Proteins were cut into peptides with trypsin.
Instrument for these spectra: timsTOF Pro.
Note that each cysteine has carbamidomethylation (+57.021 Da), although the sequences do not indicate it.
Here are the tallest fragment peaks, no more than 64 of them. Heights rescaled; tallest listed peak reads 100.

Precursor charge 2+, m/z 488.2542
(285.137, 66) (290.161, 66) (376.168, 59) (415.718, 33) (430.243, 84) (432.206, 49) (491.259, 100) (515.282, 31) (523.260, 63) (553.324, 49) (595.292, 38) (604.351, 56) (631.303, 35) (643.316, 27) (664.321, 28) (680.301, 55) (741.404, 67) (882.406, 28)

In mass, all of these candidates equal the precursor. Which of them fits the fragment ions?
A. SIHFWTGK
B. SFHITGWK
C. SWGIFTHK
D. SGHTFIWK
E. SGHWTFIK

B, peptide SFHITGWK. Matching b and y ions: 1 for A, 4 for B, 0 for C, 1 for D and 0 for E.

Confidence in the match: high
Peak labels: 491.26 (y4), 604.35 (y5), 643.32 (b6), 741.40 (y6)